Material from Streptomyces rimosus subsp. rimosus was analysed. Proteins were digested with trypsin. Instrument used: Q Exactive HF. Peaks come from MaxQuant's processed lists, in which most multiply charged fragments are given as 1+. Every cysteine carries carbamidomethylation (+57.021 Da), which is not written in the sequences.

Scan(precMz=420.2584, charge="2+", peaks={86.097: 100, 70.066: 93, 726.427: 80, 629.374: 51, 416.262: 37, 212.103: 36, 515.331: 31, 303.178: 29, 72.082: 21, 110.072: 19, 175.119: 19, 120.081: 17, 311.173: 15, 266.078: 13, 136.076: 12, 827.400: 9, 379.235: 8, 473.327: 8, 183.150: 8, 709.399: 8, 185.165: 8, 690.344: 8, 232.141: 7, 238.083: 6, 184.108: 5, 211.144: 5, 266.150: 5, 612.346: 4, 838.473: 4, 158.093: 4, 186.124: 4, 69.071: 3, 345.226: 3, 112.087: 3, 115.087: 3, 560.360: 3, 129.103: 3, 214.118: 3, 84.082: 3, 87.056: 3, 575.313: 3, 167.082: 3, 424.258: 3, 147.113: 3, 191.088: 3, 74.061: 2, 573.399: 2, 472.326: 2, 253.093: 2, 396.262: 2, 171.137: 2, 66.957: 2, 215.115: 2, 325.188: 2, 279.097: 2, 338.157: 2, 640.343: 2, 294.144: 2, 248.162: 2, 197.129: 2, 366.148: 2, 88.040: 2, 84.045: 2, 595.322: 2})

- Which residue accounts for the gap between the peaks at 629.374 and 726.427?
  The separation is 97.053, consistent with proline (P) at residue mass 97.053.

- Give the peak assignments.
  y1 +R = 175.119, y2 +G = 232.141, y3 +A = 303.178, y4 +L = 416.262, y5 +V = 515.331, y6 +N = 629.374, y7 +P = 726.427, b2 +IP = 211.144, b3 +N = 325.188, b4 +V = 424.258, y1-NH3 = 158.093, y2-NH3 = 215.115, y6-NH3 = 612.346, y7-NH3 = 709.399, a2 = 183.150, a4 = 396.262, int. PN-CO = 184.108, int. NV-CO = 186.124, int. PN = 212.103, int. NV = 214.118, int. PNV = 311.173, imm(P) = 70.066, imm(V) = 72.082, imm(L/I) = 86.097, imm(N) = 87.056, imm(R-NH3) = 112.087

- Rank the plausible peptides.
    IPNVLAGR [99%]